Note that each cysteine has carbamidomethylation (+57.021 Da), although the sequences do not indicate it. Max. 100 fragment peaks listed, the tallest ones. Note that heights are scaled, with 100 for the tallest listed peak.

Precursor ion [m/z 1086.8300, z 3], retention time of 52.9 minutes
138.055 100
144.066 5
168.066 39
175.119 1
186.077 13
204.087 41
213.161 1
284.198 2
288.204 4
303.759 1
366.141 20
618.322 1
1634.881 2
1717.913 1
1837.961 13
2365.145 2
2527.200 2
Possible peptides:
- VLAITYLN(HexNAc4Hex5)ESQDLR with an M+1 precursor, very likely, 90%
Chemical formula: C134H221N23O69
Theoretical neutral mass: 3256.4491 Da
Source protein: Histidine-rich glycoprotein (hrg, A0A915VF08)
Protein positions: 110-123
Measured neutral mass: 3257.468 Da (M+1 peak)
Order not shown by the fragments: V1-L2, I4-E9, S10-D12
Peak annotations: 175.119 (y1 +R), 288.204 (y2 +L), 618.322 (y5 +SQD), 213.161 (b2 +VL), 284.198 (b3 +A), 138.055 (oxonium HexNAc fragment), 144.066 (oxonium HexNAc fragment), 168.066 (oxonium HexNAc-2H2O), 186.077 (oxonium HexNAc-H2O), 204.087 (oxonium HexNAc), 366.141 (oxonium HexHexNAc), 1634.881 (Y0), 1837.961 (Y1), 2365.145 (Y4), 2527.200 (Y5)

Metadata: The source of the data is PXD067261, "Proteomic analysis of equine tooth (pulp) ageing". The sample was sourced from Equus caballus. Sample conditions: material: dental pulp of cheek tooth; extract: guanidine hydrochloride extract. Enzyme: trypsin. Instrument used: Q Exactive HF.